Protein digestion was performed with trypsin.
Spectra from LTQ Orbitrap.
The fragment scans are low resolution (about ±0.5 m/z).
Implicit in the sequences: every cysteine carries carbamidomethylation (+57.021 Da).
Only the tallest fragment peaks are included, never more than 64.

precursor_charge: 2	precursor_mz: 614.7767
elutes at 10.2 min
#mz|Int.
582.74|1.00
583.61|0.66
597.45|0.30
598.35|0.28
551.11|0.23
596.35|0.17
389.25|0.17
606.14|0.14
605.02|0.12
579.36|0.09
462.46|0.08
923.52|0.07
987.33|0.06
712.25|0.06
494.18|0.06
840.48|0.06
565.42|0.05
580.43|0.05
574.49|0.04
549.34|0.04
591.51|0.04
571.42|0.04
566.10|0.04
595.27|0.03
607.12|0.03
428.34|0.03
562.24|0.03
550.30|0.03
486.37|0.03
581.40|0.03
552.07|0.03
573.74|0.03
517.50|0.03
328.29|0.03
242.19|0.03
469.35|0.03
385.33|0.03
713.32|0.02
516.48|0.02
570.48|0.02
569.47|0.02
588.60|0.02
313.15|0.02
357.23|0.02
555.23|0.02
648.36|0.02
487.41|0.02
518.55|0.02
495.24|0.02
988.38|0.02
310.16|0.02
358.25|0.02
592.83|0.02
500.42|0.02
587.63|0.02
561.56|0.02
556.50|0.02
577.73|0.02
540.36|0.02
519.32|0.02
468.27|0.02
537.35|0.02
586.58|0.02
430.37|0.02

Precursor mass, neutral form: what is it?
First m/z − 1.00728, then × 2: 1227.539 Da.

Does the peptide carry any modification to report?
Yes, report oxidation on M3 and oxidation on M6.

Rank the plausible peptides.
LQM[Oxidation]KEM[Oxidation]TCR (prob. 85%)

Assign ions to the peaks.
- 242.19: b2
- 389.25: b3
- 517.50: b4
- 606.14: prec-H2O++
- 712.25: y5
- 713.32: y5 isotope
- 840.48: y6
- 987.33: y7
- 988.38: y7 isotope

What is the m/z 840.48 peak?
You are looking at y6 at m/z 840.48, which corresponds to the last 6 residues (KEMTCR), charge 1+.